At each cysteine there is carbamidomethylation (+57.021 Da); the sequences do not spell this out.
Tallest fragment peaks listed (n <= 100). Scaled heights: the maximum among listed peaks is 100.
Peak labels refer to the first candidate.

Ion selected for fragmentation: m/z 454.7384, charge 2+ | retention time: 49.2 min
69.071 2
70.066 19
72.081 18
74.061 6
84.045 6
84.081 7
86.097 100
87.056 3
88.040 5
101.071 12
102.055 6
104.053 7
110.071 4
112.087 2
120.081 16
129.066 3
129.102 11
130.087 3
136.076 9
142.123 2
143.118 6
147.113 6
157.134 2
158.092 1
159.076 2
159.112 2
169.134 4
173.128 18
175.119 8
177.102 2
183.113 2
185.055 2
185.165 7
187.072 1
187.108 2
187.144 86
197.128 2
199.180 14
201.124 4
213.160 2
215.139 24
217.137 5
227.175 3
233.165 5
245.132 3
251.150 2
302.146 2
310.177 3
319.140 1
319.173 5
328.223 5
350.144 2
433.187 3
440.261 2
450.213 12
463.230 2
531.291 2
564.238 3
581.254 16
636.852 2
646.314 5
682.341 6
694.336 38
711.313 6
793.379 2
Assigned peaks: {"74.061": "a1", "86.097": "Imm-L/I", "104.053": "Imm-M", "112.087": "Imm-R-NH3", "158.092": "y1-NH3", "175.119": "y1", "187.144": "a2", "197.128": "b2-H2O", "199.180": "IL-CO internal", "215.139": "b2", "217.137": "LM-CO internal", "227.175": "IL internal", "245.132": "LM internal", "302.146": "y3-NH3", "319.173": "y3", "328.223": "b3", "433.187": "y4-NH3", "450.213": "y4", "581.254": "y5", "694.336": "y6"}
First choice: TILMMGSR [almost certain, 99%]
PTMs: none
Molecular formula: C37H69N11O11S2
Monoisotopic mass: 907.4619 Da
Precursor mass error: +0.3 ppm
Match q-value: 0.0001
Taxon: Giardia intestinalis
Neutral mass: 907.462 Da

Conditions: Sample organism: Giardia lamblia ATCC 50803. The sample: material: trophozoite cells; medium: TYI-S-33; strain: WB-C6; genotype: parental, metronidazole sensitive. Digest: trypsin. The instrument was Q Exactive Plus, and the fragmentation method was HCD.